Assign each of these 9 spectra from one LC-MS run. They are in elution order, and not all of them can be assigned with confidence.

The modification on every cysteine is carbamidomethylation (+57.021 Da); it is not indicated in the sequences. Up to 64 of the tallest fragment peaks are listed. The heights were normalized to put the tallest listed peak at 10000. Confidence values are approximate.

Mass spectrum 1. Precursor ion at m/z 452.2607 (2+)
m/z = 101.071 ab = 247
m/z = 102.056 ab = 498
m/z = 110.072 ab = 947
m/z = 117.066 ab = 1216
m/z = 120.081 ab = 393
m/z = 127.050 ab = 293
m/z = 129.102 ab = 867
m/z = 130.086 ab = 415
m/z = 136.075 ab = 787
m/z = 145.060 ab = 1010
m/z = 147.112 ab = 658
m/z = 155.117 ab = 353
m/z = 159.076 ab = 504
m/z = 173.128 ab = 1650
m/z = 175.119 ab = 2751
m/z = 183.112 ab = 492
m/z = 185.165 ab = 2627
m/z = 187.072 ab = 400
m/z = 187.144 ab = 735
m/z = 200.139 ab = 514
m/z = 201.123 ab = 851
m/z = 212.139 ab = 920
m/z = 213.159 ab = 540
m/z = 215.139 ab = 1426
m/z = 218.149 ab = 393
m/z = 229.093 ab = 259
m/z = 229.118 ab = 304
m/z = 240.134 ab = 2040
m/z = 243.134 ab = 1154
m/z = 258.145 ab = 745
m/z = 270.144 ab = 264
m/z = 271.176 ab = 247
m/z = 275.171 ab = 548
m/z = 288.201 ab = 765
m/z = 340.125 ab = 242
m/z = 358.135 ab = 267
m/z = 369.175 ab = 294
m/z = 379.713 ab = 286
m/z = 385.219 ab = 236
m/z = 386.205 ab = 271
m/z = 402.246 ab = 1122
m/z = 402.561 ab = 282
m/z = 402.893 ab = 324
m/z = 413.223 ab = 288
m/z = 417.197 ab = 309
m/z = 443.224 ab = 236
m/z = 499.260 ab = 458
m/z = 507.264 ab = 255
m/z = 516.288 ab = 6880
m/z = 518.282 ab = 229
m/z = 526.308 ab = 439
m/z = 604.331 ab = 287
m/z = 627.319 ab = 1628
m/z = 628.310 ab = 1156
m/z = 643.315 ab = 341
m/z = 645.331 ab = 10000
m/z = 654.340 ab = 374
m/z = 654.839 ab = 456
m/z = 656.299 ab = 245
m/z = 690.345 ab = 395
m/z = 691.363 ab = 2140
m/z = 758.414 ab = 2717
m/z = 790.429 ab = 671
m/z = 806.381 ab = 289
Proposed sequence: IVSSIEQK
Est. probability: 85%
Other possibilities: something else, probability 15%
Mods: none
Cleavages seen: 5 of 7
Source protein: 14-3-3 protein homolog (BMH1, O42766)
Organism: Candida albicans
Residues whose order the peaks leave open: S4-E6
Annotated peaks:
y1 147.11
y2 275.17
y5 604.33
y6 691.36
y7 790.43
b2 213.16
y1-H2O 129.10
y1-NH3 130.09
y2-NH3 258.15
y3-H2O 386.21
a2 185.17
imm. Q 101.07
imm. E 102.06

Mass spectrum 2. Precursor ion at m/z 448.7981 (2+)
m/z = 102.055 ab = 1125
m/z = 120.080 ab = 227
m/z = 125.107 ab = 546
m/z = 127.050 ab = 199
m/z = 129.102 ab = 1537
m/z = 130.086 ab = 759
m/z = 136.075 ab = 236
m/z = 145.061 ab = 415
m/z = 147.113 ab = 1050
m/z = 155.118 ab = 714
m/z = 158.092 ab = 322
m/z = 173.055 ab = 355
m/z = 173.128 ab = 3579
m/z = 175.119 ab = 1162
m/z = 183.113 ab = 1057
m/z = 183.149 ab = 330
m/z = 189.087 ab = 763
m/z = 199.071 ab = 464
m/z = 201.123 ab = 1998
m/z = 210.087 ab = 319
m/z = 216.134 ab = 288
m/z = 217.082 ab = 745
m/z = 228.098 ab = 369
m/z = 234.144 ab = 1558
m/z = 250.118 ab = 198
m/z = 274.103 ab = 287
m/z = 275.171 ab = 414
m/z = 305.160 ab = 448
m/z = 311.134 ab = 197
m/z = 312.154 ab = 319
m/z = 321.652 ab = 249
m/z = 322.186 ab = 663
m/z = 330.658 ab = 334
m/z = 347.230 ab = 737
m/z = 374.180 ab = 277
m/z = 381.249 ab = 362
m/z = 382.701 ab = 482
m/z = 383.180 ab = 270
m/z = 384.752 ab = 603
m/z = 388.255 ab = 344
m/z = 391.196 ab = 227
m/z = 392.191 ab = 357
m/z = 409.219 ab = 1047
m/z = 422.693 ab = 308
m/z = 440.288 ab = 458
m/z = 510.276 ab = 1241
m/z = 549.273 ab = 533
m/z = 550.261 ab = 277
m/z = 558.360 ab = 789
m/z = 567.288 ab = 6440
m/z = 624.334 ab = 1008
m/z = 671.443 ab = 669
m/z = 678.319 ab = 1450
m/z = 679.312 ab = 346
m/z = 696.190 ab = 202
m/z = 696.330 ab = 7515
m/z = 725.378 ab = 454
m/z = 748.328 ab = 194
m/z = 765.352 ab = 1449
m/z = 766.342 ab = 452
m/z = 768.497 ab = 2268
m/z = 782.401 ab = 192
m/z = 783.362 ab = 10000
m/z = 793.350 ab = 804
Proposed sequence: KPIGLIGAK
Est. probability: 90%
Mods: none
Cleavages seen: 6 of 8
Residues whose order the peaks leave open: G4-L5, G7-A8
Annotated peaks:
y1 147.11
y3 275.17
y4 388.26
y6 558.36
y7 671.44
y8 768.50
y8²⁺ 384.75
y1-H2O 129.10
y1-NH3 130.09
y2-NH3 201.12
prec-NH3²⁺ 440.29
Looks chimeric with: DGTNYLSK [z=2] - b2 173.06, y2 234.14, b3 274.10, y3 347.23, y5 624.33, y6 725.38, y7 782.40

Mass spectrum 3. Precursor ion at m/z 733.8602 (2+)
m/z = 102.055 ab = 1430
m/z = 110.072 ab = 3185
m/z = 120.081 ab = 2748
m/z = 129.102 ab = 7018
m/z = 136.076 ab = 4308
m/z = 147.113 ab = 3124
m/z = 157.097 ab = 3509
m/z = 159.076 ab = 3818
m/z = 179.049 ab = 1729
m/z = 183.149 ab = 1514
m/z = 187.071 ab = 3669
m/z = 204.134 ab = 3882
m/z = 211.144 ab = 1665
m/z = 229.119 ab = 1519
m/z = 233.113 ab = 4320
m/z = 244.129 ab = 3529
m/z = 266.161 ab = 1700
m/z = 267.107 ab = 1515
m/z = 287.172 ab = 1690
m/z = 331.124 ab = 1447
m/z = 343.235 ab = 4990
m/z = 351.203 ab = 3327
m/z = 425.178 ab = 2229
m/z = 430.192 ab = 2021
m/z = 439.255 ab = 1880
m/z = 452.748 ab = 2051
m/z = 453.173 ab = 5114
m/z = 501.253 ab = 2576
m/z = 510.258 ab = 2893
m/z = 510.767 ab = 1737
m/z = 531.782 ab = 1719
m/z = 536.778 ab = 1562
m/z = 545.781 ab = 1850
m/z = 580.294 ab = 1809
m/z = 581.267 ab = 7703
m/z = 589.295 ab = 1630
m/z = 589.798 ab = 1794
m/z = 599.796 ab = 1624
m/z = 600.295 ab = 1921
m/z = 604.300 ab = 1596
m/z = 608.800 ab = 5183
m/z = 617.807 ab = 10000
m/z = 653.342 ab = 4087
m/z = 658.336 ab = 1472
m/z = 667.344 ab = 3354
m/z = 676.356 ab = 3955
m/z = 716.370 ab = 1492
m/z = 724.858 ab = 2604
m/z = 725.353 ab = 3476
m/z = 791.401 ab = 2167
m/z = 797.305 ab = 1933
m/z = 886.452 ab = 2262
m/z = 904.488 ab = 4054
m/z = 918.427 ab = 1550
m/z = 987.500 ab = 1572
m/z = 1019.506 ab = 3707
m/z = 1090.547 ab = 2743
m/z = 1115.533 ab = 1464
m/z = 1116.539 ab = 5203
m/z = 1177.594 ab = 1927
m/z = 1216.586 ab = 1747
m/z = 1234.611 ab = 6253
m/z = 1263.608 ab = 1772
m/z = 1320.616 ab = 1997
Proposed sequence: no confident match

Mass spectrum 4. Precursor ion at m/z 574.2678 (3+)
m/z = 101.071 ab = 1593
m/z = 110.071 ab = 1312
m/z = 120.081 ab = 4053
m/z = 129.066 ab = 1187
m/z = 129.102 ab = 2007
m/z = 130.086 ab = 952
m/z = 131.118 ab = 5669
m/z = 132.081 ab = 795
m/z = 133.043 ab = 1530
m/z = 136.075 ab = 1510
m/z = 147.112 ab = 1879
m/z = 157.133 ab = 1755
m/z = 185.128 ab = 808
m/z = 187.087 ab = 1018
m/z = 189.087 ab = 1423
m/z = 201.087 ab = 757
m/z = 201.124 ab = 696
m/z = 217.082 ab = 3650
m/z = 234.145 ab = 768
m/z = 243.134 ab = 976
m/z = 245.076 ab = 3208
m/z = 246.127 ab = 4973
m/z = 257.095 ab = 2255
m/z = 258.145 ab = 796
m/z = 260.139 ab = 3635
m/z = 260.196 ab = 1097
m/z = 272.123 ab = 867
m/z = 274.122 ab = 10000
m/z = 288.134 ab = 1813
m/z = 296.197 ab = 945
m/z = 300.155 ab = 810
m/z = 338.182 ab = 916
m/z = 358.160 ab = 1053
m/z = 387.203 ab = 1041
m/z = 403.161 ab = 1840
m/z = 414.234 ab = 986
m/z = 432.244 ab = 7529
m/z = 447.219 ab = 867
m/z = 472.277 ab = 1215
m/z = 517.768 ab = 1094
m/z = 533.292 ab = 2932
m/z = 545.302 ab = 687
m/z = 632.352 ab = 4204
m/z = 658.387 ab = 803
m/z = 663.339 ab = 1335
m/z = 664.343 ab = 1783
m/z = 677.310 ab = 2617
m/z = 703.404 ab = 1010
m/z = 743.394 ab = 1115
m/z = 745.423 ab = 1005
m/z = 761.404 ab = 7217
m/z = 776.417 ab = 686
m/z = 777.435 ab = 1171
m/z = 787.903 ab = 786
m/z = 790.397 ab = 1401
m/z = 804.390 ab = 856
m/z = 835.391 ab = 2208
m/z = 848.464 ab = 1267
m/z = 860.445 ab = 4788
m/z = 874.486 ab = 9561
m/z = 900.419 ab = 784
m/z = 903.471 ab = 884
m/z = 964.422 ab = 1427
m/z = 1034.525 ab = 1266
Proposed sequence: SEVAAEAVCAM[Oxidation]NPDLK
Est. probability: 90%
Mods: oxidation on M11
Cleavages seen: 6 of 15
Residues whose order the peaks leave open: S1-E2, V3-V8, A10-N12, P13-D14
Annotated peaks:
y1 147.11
y2 260.20
y4 472.28
y7 804.39
y8 964.42
b2 217.08
y1-H2O 129.10
y1-NH3 130.09
y8-CH4SO 900.42
a2 189.09
imm. C(cam) 133.04
Looks chimeric with: LCIEVTPTSK [z=2] - y2 234.15, b2 274.12, b3 387.20, y4 432.24, y5 533.29, y7 761.40, y8 874.49

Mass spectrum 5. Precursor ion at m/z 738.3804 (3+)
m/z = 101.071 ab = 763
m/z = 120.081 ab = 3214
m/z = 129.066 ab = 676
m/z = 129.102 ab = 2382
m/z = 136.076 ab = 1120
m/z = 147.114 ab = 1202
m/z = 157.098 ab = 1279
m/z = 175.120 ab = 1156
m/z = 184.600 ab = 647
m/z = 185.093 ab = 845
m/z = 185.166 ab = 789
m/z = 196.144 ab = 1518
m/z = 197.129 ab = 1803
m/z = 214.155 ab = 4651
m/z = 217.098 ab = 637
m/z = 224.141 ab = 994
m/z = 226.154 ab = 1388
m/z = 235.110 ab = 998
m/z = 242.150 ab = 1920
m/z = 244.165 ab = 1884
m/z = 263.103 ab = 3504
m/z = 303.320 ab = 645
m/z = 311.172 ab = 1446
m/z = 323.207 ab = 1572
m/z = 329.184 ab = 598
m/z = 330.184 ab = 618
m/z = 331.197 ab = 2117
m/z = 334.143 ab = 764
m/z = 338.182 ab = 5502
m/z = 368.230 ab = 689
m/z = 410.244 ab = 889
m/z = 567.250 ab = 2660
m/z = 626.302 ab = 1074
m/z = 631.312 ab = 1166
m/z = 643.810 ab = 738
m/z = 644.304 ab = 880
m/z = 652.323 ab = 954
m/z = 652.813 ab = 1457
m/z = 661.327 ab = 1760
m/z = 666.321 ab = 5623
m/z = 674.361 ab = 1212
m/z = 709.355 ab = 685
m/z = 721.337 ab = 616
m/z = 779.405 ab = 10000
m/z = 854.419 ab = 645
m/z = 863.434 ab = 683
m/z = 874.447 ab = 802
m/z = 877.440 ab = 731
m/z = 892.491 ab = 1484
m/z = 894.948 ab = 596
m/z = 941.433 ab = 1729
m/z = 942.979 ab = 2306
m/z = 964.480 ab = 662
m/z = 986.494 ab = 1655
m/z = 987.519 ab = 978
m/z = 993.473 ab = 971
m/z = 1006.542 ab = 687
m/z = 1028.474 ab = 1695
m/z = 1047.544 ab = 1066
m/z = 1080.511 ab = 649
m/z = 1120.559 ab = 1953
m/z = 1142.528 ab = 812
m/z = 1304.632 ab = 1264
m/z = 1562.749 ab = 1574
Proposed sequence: SHIQQLRVEEDVASDLVM[Oxidation]K
Est. probability: 40%
Other possibilities: something else, probability 60%
Annotated peaks:
y1 147.11
y5²⁺ 311.17
y7 779.41
y9 993.47
y11²⁺ 626.30
y15²⁺ 874.45
b3 338.18
b15²⁺ 854.42
y1-H2O 129.10
y17-NH3²⁺ 986.49
b12-NH3²⁺ 709.36
imm. Q 101.07

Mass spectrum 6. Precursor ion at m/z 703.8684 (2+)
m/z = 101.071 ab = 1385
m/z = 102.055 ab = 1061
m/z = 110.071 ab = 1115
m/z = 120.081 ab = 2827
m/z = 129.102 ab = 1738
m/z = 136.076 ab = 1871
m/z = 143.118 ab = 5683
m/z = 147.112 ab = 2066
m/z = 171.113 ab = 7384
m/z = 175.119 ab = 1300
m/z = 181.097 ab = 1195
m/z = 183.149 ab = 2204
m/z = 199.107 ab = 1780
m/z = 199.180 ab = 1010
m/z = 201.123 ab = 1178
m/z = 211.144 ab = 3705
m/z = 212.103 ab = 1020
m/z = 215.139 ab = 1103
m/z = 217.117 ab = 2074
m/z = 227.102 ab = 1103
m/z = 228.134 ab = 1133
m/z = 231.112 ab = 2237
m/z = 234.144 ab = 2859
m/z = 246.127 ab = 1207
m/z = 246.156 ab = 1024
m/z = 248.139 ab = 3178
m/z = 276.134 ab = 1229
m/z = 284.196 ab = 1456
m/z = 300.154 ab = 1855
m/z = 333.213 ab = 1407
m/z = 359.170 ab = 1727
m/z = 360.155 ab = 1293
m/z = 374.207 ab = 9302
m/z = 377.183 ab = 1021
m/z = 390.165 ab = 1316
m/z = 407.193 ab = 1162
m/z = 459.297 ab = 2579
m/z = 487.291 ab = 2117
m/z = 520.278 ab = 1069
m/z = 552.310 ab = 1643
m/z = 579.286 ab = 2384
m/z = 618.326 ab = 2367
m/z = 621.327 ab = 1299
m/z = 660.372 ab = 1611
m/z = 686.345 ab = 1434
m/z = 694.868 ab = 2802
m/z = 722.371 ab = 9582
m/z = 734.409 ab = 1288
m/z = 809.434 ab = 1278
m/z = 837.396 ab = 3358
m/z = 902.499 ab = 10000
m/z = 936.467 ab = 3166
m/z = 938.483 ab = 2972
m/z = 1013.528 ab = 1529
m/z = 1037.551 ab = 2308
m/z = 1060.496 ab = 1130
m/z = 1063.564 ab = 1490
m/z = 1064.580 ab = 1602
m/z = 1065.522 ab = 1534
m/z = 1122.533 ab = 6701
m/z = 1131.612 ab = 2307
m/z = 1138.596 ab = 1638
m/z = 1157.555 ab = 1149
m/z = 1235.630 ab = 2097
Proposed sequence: GLLGEVDPEYVSK selected as M+1
Est. probability: 90%
Mods: none
Cleavages seen: 8 of 12
Residues whose order the peaks leave open: G1-L2, G4-E5, P8-Y10
Annotated peaks:
y1 147.11
y2 234.14
y3 333.21
y6 722.37
y7 837.40
y8 936.47
y10 1122.53
b2 171.11
b3 284.20
y1-H2O 129.10
y2-NH3 217.12
a2 143.12
internal LGE 300.15
internal PEY 390.17
imm. E 102.06
imm. Y 136.08

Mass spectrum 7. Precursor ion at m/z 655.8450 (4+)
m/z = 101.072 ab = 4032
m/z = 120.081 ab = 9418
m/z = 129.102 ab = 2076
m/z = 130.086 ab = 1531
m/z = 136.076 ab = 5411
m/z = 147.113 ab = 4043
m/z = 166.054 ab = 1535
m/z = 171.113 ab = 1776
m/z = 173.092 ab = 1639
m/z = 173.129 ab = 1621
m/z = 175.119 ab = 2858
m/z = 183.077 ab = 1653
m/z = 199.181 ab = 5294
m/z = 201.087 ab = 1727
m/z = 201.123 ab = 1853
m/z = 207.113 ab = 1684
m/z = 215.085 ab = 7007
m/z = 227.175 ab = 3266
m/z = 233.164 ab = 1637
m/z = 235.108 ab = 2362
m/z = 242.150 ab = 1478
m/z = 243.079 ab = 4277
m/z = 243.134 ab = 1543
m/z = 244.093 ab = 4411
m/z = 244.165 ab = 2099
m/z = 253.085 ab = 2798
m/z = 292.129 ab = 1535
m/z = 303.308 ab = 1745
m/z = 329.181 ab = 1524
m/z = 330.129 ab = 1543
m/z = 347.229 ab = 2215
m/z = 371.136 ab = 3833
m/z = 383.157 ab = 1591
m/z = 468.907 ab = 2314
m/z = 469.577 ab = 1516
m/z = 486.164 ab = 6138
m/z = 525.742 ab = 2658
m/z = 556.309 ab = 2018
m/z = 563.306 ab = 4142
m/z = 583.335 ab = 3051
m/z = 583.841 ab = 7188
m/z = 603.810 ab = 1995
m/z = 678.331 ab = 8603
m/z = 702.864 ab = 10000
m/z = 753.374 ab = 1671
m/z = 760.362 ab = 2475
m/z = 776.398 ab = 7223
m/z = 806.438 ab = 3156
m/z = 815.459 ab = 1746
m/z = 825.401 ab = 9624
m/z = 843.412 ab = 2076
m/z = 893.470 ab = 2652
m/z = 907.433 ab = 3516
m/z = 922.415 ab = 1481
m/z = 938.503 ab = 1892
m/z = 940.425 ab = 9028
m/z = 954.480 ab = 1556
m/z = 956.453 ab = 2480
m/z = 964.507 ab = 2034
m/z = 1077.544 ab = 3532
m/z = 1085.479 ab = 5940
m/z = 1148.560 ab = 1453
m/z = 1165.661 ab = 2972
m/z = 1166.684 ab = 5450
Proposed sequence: QNTVIADTLIFPTNQASPHHIFR
Est. probability: 90%
Mods: none
Cleavages seen: 9 of 22
Residues whose order the peaks leave open: Q1-I5, A6-T8, P12-T13, N14-Q15, P18-F22
Annotated peaks:
y1 175.12
y6 806.44
y7 893.47
y8 964.51
y10²⁺ 603.81
y12²⁺ 702.86
y12³⁺ 468.91
y13²⁺ 776.40
b5 556.31
b8 843.41
b8-H2O 825.40
b9-H2O 938.50
a1 101.07
imm. F 120.08

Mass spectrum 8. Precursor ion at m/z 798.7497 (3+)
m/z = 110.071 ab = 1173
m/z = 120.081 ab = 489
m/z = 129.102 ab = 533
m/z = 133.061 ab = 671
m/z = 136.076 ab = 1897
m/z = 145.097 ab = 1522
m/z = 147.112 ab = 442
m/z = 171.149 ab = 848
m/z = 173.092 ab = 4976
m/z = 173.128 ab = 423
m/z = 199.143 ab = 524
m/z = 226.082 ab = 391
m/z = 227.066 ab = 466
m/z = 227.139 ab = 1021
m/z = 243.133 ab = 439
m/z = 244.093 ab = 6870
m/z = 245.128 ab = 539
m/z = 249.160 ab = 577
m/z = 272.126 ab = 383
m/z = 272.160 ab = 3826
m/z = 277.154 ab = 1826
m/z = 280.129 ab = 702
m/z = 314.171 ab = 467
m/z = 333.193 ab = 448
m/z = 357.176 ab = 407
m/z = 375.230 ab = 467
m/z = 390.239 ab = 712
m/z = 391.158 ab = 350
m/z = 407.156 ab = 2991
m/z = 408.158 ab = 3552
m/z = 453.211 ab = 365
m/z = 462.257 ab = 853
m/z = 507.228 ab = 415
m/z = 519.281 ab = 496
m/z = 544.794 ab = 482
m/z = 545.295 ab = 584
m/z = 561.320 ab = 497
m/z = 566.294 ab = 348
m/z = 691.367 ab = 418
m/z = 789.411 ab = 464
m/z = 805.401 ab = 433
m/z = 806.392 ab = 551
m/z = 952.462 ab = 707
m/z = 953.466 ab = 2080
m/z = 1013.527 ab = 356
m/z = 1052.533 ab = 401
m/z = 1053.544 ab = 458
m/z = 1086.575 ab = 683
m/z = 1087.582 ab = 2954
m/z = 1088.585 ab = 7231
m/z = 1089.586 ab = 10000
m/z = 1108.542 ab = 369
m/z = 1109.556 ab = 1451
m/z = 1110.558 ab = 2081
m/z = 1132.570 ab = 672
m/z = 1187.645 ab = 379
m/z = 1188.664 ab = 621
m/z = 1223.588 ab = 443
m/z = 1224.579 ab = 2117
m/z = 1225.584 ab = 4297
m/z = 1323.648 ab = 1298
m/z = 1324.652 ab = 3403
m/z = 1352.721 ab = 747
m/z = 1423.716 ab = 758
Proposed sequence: QAPTFKKTAVVDGVFDEVSLDK
Est. probability: 75%
Other possibilities: something else, probability 25%
Annotated peaks:
y1 147.11
y3 375.23
y4 462.26
y5 561.32
y7 805.40
y8 952.46
y10 1108.54
y11 1223.59
y1-H2O 129.10
y5-H2O²⁺ 272.16
y20-NH3²⁺ 1089.59
b3-NH3 280.13
internal VDG 272.13
internal VVD 314.17
imm. F 120.08

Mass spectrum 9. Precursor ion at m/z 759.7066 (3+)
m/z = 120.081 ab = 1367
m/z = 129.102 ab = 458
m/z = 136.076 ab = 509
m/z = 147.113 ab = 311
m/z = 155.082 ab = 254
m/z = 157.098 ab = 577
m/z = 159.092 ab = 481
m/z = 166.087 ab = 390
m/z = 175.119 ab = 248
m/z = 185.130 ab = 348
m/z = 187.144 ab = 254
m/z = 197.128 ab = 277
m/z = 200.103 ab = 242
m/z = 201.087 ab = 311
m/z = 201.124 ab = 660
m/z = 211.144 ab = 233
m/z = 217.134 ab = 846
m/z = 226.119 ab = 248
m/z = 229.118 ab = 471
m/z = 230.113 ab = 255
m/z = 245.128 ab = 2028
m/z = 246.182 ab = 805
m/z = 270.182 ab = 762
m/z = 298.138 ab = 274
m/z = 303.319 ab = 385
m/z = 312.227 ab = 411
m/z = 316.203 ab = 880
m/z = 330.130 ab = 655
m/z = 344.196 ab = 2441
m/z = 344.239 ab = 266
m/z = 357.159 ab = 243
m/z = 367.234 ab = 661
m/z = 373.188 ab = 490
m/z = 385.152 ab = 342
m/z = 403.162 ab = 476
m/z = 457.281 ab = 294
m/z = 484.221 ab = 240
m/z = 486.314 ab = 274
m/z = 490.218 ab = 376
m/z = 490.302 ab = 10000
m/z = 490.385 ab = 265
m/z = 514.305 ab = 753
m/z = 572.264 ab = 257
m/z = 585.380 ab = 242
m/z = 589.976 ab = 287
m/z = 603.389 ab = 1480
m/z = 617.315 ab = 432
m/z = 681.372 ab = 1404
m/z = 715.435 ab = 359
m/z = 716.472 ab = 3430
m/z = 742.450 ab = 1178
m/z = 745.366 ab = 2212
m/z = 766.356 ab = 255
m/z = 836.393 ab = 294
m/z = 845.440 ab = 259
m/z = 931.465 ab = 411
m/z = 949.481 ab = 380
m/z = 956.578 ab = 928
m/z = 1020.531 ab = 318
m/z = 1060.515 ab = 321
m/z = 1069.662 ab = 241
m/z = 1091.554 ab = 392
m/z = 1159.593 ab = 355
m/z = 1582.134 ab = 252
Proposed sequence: WDTVPMQFLVESVPQM[Oxidation]TPR
Est. probability: 85%
Other possibilities: something else, probability 15%
Mods: oxidation on M16
Cleavages seen: 6 of 18
Residues whose order the peaks leave open: W1-T3, V4-L9, S12-V13, P14-P18
Annotated peaks:
y1 175.12
y6 745.37
y6²⁺ 373.19
y8 931.47
y9 1060.52
y10 1159.59
b3 403.16
y6-CH4SO 681.37
b3-H2O 385.15
b4-H2O 484.22
imm. F 120.08
imm. W 159.09

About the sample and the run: Digested with trypsin. Fragmented using HCD.